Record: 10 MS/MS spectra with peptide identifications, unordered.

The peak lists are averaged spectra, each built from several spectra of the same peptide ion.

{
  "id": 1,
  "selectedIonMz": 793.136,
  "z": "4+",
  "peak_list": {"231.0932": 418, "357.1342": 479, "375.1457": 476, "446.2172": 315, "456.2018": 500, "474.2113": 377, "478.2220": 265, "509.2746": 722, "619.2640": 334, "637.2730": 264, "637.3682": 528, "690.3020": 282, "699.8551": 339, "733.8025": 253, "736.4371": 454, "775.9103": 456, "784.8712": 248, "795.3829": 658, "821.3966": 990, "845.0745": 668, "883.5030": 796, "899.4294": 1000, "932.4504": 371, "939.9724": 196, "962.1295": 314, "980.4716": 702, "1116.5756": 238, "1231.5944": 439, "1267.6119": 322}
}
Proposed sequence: TEGSVYAPSFDHGVGDPVENDIFVKPQHK (0.90)
Bond coverage: 11 of 28
Order not shown by the fragments: T1-E2, G3-S4, P8-H12, G13-D16, P17-I22, P26-K29
Marked peaks:
231.0932,b2+
357.1342,b4-H2O+
375.1457,b4+
446.2172,a5+
456.2018,b5-H2O+
474.2113,b5+
509.2746,y4+
619.2640,b6-H2O+
637.2730,b6+
637.3682,y5+
690.3020,b7-H2O+
736.4371,y6+
775.9103,y13++
821.3966,y22+++
845.0745,y23+++
883.5030,y7+
899.4294,y24+++
932.4504,y25+++
939.9724,y17++
980.4716,y27+++
1231.5944,y22++

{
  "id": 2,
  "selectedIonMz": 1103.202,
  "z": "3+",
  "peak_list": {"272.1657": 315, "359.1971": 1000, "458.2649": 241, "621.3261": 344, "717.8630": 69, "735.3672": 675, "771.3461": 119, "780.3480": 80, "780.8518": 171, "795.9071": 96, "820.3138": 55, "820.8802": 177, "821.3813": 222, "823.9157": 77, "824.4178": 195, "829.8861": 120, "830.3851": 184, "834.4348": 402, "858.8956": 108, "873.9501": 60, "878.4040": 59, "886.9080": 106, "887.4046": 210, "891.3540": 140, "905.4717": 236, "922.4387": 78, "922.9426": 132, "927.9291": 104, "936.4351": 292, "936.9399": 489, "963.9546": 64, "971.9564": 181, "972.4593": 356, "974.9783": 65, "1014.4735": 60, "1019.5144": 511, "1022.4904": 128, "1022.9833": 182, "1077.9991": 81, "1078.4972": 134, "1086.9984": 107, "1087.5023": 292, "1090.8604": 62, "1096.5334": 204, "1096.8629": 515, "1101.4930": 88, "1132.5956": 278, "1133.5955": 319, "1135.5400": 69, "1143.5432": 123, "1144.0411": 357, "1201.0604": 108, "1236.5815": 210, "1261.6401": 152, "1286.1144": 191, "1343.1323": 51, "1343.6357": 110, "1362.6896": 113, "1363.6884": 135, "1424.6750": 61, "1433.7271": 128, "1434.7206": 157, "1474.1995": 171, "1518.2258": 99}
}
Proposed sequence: SGEYM(ox)THAPLGSLN(deam)SVGGVATEINAVNYVSPR (0.90)
Bond coverage: 13 of 31
Order not shown by the fragments: S1-V16, G17-V19, P31-R32
Marked peaks:
272.1657,y2+
359.1971,y3+
458.2649,y4+
621.3261,y5+
735.3672,y6+
823.9157,y16++
834.4348,y7+
905.4717,y8+
1019.5144,y9+
1132.5956,y10+
1133.5955,y10+ M+1
1261.6401,y11+
1362.6896,y12+
1363.6884,y12+ M+1
1433.7271,y13+
1434.7206,y13+ M+1

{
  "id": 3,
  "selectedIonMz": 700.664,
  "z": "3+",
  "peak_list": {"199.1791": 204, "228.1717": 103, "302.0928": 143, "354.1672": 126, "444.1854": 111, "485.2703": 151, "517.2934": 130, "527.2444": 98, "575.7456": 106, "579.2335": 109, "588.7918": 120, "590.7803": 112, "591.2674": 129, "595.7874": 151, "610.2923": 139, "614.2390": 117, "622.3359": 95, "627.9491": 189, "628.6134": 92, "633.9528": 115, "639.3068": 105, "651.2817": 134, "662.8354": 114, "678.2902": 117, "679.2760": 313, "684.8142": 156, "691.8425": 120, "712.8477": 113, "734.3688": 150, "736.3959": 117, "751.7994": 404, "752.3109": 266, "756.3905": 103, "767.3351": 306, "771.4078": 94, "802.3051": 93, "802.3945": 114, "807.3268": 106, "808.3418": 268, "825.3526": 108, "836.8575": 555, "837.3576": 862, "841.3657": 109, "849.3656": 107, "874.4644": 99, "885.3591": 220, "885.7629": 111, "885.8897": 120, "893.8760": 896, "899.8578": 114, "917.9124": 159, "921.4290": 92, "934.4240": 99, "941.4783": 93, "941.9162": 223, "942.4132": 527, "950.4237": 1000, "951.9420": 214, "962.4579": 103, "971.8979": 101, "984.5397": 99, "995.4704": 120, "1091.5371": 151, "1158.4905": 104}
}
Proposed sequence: SLLNGISDHQDIQC(cam)ENTR (0.90)
Bond coverage: 8 of 17
Order not shown by the fragments: S1-L2, S7-D11, C14-R18
Marked peaks:
485.2703,b5+
590.7803,b11++
633.9528,y16+++
679.2760,y5+
751.7994,y12++
752.3109,y12++ M+1
807.3268,y6+
808.3418,y13++
836.8575,y14++
837.3576,y14++ M+1
885.3591,y15-NH3++
893.8760,y15++
941.9162,y16-NH3++
950.4237,y16++

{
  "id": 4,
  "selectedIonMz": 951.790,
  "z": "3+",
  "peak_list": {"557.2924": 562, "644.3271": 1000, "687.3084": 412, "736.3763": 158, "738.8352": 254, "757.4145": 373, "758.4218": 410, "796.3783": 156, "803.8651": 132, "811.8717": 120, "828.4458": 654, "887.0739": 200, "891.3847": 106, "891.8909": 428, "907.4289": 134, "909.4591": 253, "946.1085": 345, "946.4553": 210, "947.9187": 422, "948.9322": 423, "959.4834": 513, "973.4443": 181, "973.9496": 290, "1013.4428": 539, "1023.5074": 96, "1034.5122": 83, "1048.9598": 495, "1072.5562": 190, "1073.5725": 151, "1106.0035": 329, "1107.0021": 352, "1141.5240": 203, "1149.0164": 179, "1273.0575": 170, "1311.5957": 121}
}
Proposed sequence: SLEELHSLPDHDTFC(cam)LMALSPLDGR (0.90)
Bond coverage: 11 of 24
Order not shown by the fragments: S1-L5, H6-S7, P9-D12, T13-C15, P21-D23, G24-R25
Marked peaks:
557.2924,y5+
644.3271,y6+
687.3084,b12++
757.4145,y7+
796.3783,b7+
828.4458,y8+
891.3847,b15++
909.4591,b8+
946.1085,precursor-NH3+++
946.4553,precursor-NH3+++ M+1
947.9187,b16++
959.4834,y9+
1013.4428,b17++
1048.9598,b18++
1072.5562,y10+
1073.5725,y10+ M+1
1141.5240,y20++
1149.0164,b20++
1311.5957,b23++

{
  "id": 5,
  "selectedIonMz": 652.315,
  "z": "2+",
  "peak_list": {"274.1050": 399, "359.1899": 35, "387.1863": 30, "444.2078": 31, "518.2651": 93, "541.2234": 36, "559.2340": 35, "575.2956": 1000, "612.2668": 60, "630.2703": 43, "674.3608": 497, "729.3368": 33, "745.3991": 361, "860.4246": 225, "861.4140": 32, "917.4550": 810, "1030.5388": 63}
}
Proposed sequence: SADLGDAVGGGAASR (0.99)
Bond coverage: 7 of 14
Order not shown by the fragments: S1-D3, G10-R15
Marked peaks:
274.1050,b3+
359.1899,a4+
387.1863,b4+
444.2078,b5+
518.2651,y6+
541.2234,b6-H2O+
559.2340,b6+
575.2956,y7+
612.2668,b7-H2O+
630.2703,b7+
674.3608,y8+
729.3368,b8+
745.3991,y9+
860.4246,y10+
861.4140,y10+ M+1
917.4550,y11+
1030.5388,y12+

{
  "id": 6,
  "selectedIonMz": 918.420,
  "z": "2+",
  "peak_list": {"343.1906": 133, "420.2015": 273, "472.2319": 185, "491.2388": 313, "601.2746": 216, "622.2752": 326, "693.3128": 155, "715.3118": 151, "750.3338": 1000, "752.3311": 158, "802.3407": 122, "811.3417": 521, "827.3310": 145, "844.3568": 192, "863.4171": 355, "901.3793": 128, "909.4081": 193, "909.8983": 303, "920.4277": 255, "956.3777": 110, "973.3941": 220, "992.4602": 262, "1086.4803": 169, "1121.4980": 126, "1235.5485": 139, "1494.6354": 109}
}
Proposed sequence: TLQEENEEIGAMASEGK (0.99)
Bond coverage: 12 of 16
Order not shown by the fragments: T1-L2, S14-K17
Marked peaks:
343.1906,b3+
420.2015,y4+
472.2319,b4+
491.2388,y5+
601.2746,b5+
622.2752,y6+
693.3128,y7+
715.3118,b6+
750.3338,y8+
802.3407,y15-H2O++
811.3417,y15++
827.3310,b7-NH3+
844.3568,b7+
863.4171,y9+
909.4081,precursor-H2O++
909.8983,precursor-NH3++
956.3777,b8-NH3+
973.3941,b8+
992.4602,y10+
1086.4803,b9+
1121.4980,y11+
1235.5485,y12+

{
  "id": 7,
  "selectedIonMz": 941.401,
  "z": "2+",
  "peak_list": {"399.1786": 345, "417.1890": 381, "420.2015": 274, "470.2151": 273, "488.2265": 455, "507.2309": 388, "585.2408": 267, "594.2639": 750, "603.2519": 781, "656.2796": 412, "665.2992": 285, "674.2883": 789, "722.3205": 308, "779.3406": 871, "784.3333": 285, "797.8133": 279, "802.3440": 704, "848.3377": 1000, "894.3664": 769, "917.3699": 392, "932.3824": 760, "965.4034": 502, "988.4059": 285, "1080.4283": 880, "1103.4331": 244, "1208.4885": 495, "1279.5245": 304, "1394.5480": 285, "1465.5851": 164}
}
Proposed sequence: SVTEADAQDADGGASSSDAK (0.99)
Bond coverage: 15 of 19
Order not shown by the fragments: S1-V2, S17-K20
Marked peaks:
399.1786,b4-H2O+
417.1890,b4+
420.2015,y4+
470.2151,b5-H2O+
488.2265,b5+
507.2309,y5+
585.2408,b6-H2O+
594.2639,y6+
603.2519,b6+
656.2796,b7-H2O+
665.2992,y7+
674.2883,b7+
722.3205,y8+
779.3406,y9+
784.3333,b8-H2O+
797.8133,y17++
802.3440,b8+
848.3377,y18++
894.3664,y10+
917.3699,b9+
932.3824,precursor-H2O++
965.4034,y11+
988.4059,b10+
1080.4283,y12+
1103.4331,b11+
1208.4885,y13+
1279.5245,y14+
1394.5480,y15+
1465.5851,y16+

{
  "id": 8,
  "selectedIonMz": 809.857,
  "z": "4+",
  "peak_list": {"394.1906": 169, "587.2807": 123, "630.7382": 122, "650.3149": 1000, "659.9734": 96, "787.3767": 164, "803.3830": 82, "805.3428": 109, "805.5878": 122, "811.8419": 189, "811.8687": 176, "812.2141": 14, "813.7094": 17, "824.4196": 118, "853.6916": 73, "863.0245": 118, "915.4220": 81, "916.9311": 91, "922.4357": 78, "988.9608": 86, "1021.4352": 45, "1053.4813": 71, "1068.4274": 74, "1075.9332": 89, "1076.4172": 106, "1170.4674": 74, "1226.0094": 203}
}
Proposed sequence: RPGGC(cam)PSGDSC(cam)EFSHGVFESWLHPSQYR (0.90)
Bond coverage: 9 of 27
Order not shown by the fragments: R1-C11, S14-H15, G16-E19, W21-L22, P24-Y27
Marked peaks:
394.1906,y6++
587.2807,y9++
630.7382,b12++
650.3149,y5+
787.3767,y6+
803.3830,y13++
805.3428,precursor-H2O++++
805.5878,precursor-NH3++++
863.0245,b23+++
915.4220,y15++
988.9608,y16++
1021.4352,b27+++
1053.4813,y17++
1075.9332,b20++
1076.4172,b20++ M+1
1226.0094,y20-NH3++

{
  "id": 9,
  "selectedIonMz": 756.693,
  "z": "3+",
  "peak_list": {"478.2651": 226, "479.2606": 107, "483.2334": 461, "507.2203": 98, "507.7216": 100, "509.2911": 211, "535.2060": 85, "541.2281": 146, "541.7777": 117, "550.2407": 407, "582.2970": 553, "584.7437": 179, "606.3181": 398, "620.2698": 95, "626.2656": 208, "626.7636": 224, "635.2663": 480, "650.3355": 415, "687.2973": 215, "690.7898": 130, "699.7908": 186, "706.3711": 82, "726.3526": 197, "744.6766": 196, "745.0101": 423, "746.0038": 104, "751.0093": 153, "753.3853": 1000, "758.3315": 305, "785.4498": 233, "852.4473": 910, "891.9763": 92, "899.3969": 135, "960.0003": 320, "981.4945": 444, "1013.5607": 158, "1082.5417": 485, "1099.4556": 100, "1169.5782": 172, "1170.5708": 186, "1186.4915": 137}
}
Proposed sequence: THLMVGSN(deam)GNSSTEVFQSIMK (0.85); or THLMVGSNGN(deam)SSTEVFQSIMK (0.15)
The fragments leave the site open.
Bond coverage: 10 of 20
Order not shown by the fragments: T1-M4, G6-S7, N8-S11, S18-K21
Marked peaks, taking the likeliest candidate:
478.2651,y4+
479.2606,y4+ M+1
483.2334,b4+
541.2281,b11-H2O++
541.7777,y9++
550.2407,b11++
582.2970,b5+
584.7437,b12-H2O++
606.3181,y5+
635.2663,b13-H2O++
699.7908,b14-H2O++
726.3526,b7+
751.0093,precursor-NH3+++
753.3853,y6+
758.3315,b15++
852.4473,y7+
981.4945,y8+
1082.5417,y9+
1099.4556,b11+
1169.5782,y10+
1170.5708,y10+ M+1
1186.4915,b12+

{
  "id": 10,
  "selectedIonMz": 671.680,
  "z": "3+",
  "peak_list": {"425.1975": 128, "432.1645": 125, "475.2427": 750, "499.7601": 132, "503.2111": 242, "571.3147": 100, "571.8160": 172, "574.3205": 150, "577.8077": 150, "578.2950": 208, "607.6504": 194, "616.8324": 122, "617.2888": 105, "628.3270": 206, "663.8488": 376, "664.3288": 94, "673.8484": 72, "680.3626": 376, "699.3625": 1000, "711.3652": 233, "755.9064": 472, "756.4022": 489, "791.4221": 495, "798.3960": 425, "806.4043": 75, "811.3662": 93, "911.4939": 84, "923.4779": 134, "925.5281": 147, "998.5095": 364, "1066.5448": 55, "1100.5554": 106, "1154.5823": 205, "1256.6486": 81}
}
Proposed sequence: SSQEALAATGVSISHVPSSGK (0.99)
Bond coverage: 12 of 20
Order not shown by the fragments: S1-E4, G10-V11, P17-K21
Marked peaks:
432.1645,b4+
475.2427,y5+
499.7601,y10++
503.2111,b5+
574.3205,y6+
577.8077,y12++
628.3270,y13++
663.8488,y14++
699.3625,y15++
711.3652,y7+
755.9064,y16++
756.4022,y16++ M+1
791.4221,y17++
798.3960,y8+
911.4939,y9+
998.5095,y10+
1154.5823,y12+

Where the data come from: The sample is from Zea mays. Fragmentation was carried out by CID.